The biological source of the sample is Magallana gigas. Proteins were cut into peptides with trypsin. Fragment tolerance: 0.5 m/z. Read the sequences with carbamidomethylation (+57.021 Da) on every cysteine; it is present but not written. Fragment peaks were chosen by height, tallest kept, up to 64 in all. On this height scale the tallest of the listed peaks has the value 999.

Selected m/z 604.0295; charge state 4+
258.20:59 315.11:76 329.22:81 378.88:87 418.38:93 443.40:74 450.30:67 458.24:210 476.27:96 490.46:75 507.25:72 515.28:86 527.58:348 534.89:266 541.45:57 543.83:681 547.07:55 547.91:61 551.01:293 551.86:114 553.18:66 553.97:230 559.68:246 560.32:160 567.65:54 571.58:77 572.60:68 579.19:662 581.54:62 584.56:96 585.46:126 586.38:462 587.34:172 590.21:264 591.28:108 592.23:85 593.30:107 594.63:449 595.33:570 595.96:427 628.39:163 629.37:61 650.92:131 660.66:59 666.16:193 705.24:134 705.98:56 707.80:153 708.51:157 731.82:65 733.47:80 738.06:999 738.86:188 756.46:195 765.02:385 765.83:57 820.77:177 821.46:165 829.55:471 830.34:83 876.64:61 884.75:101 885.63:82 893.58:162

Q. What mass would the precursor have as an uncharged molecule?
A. The m/z less the proton mass (1.00728), all multiplied by 4, is 2412.089 Da.

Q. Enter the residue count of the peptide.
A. Its length is 21 residues.

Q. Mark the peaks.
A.
593.30 → y(10) 2+
650.92 → y(11) 2+
707.80 → y(12) 2+
765.02 → y(13) 2+
829.55 → y(14) 2+
893.58 → y(15) 2+
595.96 → y(15) 3+
666.16 → y(17) 3+
418.38 → b(4)
515.28 → b(5)
258.20 → b(5) 2+
628.39 → b(6)
756.46 → b(7)
378.88 → b(7) 2+
443.40 → b(8) 2+

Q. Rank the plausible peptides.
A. KTSTPLQENNDNSHSNQDEVR
Confidence in the match: secure

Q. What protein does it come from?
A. Uncharacterized protein (A0A8W8K1U8), residues 819 to 839 (not unique: other genes encoding it, 2).

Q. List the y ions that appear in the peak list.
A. y10, y11, y12, y13, y14, y15 and y17.

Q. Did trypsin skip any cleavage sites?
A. 1 (after K1).